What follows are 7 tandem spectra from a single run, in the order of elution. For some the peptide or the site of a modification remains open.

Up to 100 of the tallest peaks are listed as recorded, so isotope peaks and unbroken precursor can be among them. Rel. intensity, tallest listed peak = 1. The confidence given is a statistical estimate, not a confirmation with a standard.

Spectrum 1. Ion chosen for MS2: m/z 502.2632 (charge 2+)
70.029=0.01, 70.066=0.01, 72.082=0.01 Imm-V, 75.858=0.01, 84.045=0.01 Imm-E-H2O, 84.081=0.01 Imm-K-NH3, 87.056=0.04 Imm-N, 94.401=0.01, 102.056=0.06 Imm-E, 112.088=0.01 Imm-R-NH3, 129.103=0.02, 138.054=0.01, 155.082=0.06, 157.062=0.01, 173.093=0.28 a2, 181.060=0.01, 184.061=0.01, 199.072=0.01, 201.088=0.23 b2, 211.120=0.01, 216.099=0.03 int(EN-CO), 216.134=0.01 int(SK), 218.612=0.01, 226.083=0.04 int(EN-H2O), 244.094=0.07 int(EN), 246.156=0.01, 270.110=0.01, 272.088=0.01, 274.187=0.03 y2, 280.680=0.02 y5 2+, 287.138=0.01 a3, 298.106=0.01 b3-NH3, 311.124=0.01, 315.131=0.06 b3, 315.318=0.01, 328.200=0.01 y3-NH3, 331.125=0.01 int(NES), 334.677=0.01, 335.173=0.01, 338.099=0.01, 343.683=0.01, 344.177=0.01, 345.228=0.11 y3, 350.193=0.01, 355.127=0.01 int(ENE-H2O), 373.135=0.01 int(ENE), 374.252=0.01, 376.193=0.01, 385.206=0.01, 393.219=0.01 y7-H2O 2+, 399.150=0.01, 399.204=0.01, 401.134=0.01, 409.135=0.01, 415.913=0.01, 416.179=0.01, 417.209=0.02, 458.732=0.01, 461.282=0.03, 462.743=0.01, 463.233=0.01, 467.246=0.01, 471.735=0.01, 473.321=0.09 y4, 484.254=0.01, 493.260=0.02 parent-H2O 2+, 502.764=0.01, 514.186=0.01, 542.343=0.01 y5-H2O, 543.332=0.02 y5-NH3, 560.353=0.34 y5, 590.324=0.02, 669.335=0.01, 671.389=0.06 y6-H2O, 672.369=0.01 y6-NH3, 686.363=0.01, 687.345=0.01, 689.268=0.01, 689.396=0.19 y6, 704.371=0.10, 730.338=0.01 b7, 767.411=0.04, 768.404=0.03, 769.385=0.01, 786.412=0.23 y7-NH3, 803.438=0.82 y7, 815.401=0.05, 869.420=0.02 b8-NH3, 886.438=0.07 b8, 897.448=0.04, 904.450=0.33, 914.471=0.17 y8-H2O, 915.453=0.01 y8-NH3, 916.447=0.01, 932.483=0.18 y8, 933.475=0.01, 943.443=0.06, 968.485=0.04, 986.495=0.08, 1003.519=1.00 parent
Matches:
1. AENESKARV, probability 99%
Monoisotopic mass: 1002.5094 Da
Bonds covered: 8 of 8
Protein's organism: Homo sapiens

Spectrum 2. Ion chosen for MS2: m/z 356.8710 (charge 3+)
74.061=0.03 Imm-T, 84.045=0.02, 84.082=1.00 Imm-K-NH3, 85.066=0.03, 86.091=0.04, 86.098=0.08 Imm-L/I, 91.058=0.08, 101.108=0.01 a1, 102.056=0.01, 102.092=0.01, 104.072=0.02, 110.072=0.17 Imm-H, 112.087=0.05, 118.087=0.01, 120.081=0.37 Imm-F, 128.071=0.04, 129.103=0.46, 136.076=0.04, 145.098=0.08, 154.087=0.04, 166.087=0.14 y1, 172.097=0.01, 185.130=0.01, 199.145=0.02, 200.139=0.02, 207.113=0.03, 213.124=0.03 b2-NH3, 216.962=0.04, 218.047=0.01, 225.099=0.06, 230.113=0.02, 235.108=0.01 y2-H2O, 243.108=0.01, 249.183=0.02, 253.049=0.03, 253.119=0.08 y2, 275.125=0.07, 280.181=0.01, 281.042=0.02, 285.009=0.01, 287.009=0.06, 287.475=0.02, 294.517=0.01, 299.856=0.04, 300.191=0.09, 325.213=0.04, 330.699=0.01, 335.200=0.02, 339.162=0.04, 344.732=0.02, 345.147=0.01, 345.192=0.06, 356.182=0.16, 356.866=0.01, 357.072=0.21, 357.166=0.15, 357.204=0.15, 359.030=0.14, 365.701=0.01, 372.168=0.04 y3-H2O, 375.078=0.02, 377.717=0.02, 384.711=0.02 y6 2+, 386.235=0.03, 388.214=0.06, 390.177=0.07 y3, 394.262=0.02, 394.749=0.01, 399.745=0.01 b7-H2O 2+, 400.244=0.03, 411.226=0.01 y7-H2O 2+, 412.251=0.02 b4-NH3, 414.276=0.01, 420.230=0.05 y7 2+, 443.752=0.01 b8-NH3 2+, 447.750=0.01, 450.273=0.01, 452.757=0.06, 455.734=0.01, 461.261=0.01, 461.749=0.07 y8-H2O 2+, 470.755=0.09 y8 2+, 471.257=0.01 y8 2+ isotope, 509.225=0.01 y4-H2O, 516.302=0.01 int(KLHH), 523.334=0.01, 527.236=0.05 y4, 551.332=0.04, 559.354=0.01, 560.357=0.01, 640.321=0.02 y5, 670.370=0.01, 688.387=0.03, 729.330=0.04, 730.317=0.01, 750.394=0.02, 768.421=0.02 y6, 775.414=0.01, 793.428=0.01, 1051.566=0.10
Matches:
1. KTAKLHHSF, probability 99%
Monoisotopic mass: 1067.5876 Da
Bonds covered: 8 of 8
Protein's organism: Homo sapiens

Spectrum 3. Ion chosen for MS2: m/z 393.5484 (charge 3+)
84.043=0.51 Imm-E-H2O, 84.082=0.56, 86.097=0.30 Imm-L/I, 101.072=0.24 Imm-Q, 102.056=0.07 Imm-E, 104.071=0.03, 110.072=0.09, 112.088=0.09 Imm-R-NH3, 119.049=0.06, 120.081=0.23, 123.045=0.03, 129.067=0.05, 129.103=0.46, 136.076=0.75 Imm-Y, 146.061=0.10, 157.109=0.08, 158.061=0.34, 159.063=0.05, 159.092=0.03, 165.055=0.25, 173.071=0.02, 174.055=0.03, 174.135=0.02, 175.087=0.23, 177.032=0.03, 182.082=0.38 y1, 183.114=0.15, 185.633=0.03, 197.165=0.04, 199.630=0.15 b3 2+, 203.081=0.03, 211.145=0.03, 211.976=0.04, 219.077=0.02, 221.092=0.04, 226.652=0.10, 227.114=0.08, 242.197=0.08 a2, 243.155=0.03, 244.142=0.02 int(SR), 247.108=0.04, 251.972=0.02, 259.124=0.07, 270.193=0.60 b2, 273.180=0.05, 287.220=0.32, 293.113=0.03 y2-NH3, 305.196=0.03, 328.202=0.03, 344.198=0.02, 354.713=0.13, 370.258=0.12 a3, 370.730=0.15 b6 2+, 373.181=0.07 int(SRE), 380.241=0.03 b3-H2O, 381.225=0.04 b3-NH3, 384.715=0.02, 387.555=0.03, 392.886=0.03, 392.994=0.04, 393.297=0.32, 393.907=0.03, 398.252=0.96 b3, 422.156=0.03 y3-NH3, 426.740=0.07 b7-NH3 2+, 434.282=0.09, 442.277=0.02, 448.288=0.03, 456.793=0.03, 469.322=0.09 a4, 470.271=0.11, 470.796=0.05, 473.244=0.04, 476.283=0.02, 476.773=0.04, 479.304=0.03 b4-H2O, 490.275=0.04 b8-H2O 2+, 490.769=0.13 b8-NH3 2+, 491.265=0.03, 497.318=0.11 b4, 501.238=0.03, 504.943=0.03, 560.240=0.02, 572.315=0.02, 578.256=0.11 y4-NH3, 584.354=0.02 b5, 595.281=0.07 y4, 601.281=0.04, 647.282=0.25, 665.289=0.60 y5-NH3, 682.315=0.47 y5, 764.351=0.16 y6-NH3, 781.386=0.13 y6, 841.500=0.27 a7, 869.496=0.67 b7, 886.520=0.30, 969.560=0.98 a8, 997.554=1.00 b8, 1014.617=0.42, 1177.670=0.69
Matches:
1. RLQVSREQY, probability 99%
Monoisotopic mass: 1177.6204 Da
Bonds covered: 7 of 8
Protein's organism: Homo sapiens

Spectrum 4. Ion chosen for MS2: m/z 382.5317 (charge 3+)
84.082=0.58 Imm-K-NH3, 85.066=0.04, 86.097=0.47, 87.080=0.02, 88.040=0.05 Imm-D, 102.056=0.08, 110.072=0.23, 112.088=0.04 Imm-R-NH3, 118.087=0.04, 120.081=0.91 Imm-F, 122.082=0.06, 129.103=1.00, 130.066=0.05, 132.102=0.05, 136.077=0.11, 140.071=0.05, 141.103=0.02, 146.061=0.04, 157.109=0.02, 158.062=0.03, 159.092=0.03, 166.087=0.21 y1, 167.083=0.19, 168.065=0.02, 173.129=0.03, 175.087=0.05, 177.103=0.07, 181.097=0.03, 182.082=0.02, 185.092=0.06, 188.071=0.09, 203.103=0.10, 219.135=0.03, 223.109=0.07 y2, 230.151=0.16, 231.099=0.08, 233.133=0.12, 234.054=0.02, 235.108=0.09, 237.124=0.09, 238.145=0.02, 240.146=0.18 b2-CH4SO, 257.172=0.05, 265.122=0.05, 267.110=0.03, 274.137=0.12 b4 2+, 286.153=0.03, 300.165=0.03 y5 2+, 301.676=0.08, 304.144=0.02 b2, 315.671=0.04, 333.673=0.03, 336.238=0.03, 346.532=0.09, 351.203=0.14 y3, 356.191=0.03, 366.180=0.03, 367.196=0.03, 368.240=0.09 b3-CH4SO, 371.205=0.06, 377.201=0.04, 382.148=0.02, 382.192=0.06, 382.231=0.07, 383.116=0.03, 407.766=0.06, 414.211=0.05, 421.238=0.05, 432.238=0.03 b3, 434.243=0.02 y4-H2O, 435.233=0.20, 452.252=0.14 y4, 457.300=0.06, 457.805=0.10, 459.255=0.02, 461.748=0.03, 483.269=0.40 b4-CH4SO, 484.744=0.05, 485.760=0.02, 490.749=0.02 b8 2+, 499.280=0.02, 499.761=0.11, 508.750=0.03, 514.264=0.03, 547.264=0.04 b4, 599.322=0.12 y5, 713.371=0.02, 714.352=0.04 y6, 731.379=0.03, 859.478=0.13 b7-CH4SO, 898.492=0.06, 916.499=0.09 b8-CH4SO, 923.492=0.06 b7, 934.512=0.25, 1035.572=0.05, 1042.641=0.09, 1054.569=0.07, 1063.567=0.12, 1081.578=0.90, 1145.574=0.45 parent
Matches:
1. RM[Oxidation]KDFTKGF, probability 99%
Monoisotopic mass: 1144.5699 Da
Bonds covered: 7 of 8
Protein's organism: Homo sapiens

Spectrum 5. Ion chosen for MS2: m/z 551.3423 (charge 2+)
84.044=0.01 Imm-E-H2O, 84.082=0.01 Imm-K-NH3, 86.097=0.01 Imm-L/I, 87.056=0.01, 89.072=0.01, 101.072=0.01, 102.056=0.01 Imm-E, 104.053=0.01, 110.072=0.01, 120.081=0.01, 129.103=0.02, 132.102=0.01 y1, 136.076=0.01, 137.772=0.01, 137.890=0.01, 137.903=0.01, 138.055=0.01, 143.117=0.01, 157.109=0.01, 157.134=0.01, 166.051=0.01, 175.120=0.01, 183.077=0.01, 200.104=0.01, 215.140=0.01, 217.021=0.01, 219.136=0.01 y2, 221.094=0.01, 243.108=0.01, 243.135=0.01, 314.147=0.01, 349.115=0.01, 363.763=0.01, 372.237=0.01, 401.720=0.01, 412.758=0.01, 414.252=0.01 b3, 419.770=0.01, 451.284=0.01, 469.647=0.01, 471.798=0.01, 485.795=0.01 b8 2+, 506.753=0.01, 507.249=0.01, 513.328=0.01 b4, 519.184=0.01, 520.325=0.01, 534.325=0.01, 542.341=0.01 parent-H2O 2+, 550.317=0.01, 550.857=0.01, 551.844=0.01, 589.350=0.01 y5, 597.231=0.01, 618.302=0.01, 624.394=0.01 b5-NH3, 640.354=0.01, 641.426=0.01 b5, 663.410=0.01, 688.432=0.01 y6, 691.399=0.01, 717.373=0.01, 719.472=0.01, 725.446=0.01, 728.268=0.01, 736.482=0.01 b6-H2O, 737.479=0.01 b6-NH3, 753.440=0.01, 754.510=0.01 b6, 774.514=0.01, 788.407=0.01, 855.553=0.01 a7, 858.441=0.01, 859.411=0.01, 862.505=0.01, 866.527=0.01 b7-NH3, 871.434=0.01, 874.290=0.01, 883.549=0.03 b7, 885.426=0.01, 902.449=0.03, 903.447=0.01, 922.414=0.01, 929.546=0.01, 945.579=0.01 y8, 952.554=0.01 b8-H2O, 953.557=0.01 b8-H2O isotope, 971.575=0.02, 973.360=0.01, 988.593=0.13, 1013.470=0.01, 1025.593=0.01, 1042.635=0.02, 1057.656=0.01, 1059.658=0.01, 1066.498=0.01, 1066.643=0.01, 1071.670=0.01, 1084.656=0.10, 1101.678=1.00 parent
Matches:
1. RTRVKLESL, probability 60%

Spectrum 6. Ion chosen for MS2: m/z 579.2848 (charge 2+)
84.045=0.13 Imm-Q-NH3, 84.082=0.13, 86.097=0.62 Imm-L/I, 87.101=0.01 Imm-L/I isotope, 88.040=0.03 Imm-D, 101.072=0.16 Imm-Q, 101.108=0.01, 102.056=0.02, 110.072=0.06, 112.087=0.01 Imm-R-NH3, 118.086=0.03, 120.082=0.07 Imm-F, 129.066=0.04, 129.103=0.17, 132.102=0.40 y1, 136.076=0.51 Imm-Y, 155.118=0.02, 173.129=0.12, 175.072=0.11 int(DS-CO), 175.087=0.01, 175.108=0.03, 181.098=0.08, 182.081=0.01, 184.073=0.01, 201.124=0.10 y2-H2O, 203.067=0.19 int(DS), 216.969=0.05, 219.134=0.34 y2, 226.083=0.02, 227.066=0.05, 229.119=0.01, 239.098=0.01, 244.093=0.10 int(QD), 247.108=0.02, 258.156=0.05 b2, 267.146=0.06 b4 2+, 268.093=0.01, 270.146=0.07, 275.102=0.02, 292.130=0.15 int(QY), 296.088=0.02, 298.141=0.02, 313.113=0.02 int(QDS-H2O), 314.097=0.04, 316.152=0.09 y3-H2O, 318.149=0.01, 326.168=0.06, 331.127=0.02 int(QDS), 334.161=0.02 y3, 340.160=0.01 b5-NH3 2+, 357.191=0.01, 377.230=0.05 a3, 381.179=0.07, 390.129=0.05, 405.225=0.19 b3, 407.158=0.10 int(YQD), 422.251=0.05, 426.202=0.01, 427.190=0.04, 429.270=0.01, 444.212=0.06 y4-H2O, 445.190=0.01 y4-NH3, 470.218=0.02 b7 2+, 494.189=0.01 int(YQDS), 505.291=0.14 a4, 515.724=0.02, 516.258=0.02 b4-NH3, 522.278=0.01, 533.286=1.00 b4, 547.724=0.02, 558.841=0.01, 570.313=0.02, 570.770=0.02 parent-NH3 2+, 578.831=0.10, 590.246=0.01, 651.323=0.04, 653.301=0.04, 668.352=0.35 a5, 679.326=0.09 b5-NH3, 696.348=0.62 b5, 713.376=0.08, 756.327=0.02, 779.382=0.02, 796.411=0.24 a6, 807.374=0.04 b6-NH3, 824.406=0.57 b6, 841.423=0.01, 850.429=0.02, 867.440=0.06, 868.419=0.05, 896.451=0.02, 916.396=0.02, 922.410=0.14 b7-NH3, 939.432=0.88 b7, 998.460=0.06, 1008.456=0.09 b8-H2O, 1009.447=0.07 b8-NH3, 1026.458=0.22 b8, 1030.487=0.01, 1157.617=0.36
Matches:
1. RTFQYQDSL, probability 99%
Monoisotopic mass: 1156.5513 Da
Bonds covered: 7 of 8
Protein's organism: Homo sapiens

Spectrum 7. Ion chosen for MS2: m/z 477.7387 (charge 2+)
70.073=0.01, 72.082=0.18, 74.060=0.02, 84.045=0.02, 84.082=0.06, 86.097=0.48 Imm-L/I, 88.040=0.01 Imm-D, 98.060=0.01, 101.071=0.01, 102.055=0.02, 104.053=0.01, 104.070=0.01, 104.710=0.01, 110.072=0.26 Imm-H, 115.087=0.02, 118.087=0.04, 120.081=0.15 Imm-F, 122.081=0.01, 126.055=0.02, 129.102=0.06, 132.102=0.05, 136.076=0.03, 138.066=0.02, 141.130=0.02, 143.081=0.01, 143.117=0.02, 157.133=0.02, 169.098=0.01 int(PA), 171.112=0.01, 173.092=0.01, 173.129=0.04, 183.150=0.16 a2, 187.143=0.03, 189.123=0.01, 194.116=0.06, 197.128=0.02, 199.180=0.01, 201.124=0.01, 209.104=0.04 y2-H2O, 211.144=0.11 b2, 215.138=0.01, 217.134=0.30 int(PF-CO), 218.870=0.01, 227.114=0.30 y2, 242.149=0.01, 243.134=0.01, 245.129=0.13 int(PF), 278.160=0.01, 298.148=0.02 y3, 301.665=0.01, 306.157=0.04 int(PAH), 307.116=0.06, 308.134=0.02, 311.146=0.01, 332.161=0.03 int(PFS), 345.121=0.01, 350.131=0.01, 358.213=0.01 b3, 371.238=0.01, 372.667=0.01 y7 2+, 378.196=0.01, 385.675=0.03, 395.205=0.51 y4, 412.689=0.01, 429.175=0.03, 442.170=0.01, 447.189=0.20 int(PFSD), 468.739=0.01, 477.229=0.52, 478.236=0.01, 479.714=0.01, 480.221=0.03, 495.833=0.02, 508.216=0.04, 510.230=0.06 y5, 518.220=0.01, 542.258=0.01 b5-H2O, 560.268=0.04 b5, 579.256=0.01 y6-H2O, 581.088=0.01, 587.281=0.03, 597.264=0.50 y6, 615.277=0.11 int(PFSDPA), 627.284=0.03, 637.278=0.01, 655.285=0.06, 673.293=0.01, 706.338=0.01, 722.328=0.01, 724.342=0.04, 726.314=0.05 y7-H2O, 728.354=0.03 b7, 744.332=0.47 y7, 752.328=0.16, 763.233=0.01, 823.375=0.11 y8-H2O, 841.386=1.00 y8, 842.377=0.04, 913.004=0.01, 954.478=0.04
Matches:
1. LPFSDPAHA, probability 99%
Monoisotopic mass: 953.4607 Da
Bonds covered: 7 of 8
Protein's organism: Homo sapiens

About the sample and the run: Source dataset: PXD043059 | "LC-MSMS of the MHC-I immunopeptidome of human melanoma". The sample analysed here came from Homo sapiens. The peptides were measured without protease digestion. Data were collected on orbitrap.